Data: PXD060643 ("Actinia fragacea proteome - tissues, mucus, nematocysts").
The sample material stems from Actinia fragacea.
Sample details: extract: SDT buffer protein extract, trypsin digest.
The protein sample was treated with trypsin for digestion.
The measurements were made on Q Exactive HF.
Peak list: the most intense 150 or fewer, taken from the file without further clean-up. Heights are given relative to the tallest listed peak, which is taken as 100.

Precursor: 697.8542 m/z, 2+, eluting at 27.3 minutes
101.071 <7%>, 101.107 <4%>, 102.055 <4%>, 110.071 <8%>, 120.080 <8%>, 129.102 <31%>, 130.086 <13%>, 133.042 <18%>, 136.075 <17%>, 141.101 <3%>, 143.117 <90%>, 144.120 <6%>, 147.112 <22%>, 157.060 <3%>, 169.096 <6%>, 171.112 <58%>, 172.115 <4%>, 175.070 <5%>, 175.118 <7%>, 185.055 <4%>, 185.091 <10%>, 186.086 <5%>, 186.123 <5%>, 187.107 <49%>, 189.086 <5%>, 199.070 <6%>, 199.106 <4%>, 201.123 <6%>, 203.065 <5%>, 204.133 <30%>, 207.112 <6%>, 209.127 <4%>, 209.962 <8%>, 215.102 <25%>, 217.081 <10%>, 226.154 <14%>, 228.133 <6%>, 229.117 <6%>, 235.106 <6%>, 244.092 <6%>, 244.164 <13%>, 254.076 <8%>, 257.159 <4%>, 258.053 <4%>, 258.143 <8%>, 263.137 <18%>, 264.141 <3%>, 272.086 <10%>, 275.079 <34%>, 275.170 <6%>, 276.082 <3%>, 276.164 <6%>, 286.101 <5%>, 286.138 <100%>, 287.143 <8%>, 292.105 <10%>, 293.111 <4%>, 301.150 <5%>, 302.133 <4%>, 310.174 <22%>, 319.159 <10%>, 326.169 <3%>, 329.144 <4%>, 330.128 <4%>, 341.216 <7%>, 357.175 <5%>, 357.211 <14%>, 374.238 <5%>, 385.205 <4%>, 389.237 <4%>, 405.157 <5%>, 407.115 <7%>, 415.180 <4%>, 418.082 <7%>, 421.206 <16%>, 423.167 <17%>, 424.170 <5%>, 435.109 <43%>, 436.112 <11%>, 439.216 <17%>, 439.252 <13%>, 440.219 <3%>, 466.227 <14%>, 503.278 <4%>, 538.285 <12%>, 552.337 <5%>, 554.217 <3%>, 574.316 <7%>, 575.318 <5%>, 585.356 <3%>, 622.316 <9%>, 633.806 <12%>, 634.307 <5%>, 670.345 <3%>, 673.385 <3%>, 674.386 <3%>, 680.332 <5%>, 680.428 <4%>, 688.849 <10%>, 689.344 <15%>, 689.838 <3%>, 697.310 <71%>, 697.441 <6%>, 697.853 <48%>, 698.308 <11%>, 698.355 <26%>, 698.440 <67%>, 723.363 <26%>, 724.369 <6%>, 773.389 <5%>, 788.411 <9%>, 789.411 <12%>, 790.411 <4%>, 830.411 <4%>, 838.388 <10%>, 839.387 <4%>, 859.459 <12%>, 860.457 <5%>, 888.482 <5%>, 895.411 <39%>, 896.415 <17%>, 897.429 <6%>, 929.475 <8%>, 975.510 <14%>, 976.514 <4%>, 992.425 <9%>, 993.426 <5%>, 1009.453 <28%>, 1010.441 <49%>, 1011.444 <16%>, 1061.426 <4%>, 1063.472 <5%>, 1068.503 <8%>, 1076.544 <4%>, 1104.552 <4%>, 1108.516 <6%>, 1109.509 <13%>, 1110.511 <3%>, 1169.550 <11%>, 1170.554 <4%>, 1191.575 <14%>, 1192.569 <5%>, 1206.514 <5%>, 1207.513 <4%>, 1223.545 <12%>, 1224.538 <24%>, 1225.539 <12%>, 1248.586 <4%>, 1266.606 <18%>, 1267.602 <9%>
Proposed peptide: unidentified